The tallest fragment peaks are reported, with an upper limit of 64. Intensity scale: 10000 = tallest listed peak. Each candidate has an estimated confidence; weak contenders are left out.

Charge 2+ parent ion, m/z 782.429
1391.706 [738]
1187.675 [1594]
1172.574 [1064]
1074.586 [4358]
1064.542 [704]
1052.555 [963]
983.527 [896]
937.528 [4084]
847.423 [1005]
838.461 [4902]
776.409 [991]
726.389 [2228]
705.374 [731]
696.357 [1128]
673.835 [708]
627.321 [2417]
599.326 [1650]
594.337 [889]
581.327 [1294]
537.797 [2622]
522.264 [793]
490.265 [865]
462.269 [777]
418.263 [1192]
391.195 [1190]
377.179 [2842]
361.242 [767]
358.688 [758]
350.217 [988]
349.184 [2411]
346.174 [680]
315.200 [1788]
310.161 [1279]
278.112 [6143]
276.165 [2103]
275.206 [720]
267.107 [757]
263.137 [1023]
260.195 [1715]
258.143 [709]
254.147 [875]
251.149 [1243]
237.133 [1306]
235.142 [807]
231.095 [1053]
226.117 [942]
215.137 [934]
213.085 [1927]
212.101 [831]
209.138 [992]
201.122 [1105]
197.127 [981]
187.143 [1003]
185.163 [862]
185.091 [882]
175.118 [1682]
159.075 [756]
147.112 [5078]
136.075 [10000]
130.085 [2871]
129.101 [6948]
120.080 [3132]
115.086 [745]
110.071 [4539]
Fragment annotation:
136.075,immonium Y
129.101,y1-H2O
278.112,b3
147.112,y1
838.461,y8
110.071,immonium H
1074.586,y10
937.528,y9
130.085,y1-NH3
377.179,b4
537.797,y10++
627.321,b6
349.184,a4
726.389,b7
260.195,y2
599.326,a6
1187.675,y11
237.133,internal-HV
581.327,y5
251.149,internal-LH
418.263,y4
201.122,internal-TV
263.137,internal-YV
187.143,internal-TL-CO
209.138,internal-HV-CO
350.217,internal-VLH
197.127,internal-TL-H2O
215.137,internal-TL
983.527,b10
594.337,y11++
490.265,b5
235.142,internal-YV-CO
462.269,a5
361.242,y3
159.075,internal-GT
258.143,internal-VGT
Interpretation: GGYVLHVGTVYGTLK
Probability: 99%
Mods: none
Chemical formula: C73H114N18O20
Monoisotopic mass: 1562.8457 Da
Matched intensity: 73%
Bond coverage: 10 of 14
From protein: Alanine--tRNA ligase (AARS, A0A671VHR4)
Position in protein: 578-592
Observed mass: 1562.843 Da
Order taken from the database: G1-Y3, G8-V10

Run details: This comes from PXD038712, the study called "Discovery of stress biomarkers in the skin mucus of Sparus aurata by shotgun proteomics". Derived from Sparus aurata. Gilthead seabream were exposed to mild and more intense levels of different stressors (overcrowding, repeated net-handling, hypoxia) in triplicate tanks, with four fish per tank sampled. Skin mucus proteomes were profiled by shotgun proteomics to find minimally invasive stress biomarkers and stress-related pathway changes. Sample details: material: skin mucus; treatment: hypoxia. The proteins had been digested by trypsin. Tandem mass spectra were obtained on Q Exactive.